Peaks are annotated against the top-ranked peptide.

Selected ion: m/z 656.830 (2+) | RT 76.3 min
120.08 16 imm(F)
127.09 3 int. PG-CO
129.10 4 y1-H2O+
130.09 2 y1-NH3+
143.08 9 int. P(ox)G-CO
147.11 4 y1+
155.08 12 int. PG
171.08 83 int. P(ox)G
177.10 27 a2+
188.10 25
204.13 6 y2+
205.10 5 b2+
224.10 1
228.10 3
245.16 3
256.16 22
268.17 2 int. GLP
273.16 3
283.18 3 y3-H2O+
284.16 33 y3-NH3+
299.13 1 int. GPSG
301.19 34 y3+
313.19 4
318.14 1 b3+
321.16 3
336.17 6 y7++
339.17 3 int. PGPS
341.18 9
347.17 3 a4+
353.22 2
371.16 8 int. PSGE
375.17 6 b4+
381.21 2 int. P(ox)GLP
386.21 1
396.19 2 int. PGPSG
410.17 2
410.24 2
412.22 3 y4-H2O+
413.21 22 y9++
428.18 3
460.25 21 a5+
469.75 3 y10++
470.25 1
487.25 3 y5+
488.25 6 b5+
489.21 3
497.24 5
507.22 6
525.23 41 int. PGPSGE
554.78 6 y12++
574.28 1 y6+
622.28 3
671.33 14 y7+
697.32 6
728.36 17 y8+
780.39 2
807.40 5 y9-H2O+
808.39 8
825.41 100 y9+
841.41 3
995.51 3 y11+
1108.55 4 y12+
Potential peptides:
1. GFP(ox)GLPGPSGEPGK - highly likely, 90%
Chemical formula: C59H89N15O19
Share of listed intensity explained: 81%
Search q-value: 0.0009
Neutral mass: 1311.645 Da
Order not fixed by the main ion series: G1-F2, G10-E11

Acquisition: The sample comes from Homo sapiens. Sample details: material: nuclear extract of leukemia cells; treatment: IgG control pull-down; extract: BRD4 immunopurification, on-bead digest. Enzyme: trypsin. Fragmentation: HCD; instrument: Q Exactive.